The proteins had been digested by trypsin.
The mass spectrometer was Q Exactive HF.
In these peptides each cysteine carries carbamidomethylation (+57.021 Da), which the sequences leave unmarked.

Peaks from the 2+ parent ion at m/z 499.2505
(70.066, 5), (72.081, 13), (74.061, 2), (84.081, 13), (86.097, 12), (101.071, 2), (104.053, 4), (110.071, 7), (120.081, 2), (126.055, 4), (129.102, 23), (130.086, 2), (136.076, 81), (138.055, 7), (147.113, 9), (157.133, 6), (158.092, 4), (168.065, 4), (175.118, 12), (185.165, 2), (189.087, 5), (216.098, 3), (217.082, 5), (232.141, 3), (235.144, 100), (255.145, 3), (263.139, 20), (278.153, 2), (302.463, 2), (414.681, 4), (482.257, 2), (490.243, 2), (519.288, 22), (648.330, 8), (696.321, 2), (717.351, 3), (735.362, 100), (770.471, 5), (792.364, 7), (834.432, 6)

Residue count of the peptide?
Peptide length = 9 residues.

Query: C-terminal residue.
R = arginine.

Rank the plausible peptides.
YVSEGSTVR (confidence 99%)

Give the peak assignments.
735.36: y7; 235.14: a2; 136.08: Y immonium; 519.29: y5; 263.14: b2; 72.08: V immonium; 175.12: y1; 648.33: y6; 834.43: y8; 217.08: internal-SE; 189.09: internal-ST; 158.09: y1-17; 717.35: y7-18; 74.06: T immonium; 490.24: parent-18^2

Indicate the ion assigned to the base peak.
The peak at m/z 735.362 belongs to y7, i.e. the last 7 residues (SEGSTVR), charge 1+.

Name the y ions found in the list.
y1, y5, y6, y7 and y8.

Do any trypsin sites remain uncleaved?
No site was missed.

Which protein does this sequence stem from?
Uncharacterized protein (A0A7M7GE11), residues 67 to 75.